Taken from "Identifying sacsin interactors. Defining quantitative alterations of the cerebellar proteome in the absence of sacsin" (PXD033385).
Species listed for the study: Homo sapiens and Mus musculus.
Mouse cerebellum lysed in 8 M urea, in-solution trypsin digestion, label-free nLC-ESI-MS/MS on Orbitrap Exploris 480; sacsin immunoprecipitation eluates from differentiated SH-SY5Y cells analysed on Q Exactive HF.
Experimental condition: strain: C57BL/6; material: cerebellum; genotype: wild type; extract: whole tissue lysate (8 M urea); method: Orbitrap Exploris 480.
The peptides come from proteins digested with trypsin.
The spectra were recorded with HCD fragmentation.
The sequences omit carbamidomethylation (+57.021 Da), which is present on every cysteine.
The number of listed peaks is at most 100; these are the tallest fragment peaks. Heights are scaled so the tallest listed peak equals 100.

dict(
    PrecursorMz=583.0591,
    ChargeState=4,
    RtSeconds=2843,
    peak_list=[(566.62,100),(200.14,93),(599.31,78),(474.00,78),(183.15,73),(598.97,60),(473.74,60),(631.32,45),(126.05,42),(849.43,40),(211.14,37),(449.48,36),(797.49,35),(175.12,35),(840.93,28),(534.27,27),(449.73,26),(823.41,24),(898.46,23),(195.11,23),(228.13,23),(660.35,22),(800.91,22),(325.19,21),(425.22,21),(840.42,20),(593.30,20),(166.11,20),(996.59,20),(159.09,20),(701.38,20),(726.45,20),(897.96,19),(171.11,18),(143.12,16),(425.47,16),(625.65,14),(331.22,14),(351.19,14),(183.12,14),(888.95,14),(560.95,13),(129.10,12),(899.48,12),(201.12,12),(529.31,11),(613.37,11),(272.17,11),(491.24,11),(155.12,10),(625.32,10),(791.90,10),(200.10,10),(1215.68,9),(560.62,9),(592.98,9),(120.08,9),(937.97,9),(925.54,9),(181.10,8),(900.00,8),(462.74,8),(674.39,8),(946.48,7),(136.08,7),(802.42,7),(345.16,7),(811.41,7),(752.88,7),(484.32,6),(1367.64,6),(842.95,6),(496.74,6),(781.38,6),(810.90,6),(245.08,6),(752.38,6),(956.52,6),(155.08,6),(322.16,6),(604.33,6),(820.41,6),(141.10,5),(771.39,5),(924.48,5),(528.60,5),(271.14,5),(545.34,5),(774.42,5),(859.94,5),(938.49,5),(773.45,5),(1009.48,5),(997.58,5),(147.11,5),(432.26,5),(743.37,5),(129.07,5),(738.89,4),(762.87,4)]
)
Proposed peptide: NLPLPPPPPPRGGDLMAYDRR (confident, 99%)
Modified residues: none | Intensity explained: 42% | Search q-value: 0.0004 | Measured neutral mass: 2328.207 Da | Stretches of unproven order: N1-L2, P9-D14, L15-D19
Fragment ions: 175.12 (y1), 331.22 (y2), 166.11 (y2 2+), 924.48 (y7), 462.74 (y7 2+), 752.38 (y13 2+), 800.91 (y14 2+), 534.27 (y14 3+), 849.43 (y15 2+), 566.62 (y15 3+), 897.96 (y16 2+), 598.97 (y16 3+), 946.48 (y17 2+), 631.32 (y17 3+), 228.13 (b2), 325.19 (b3), 743.37 (y13-H2O 2+), 791.90 (y14-H2O 2+), 840.42 (y15-H2O 2+), 840.93 (y15-NH3 2+), 888.95 (y16-H2O 2+), 937.97 (y17-NH3 2+), 200.14 (a2), 136.08 (immonium Y), 599.31 (y16 3+ iso1), 752.88 (y13 2+ iso1), 898.46 (y16 2+ iso1)
Probable co-eluting peptide: AVAQALEVIPR, 2+, precursor 583.85. Ions: 171.11 (b2), 272.17 (y2), 484.32 (y4), 726.45 (y6), 797.49 (y7), 925.54 (y8), 996.59 (y9)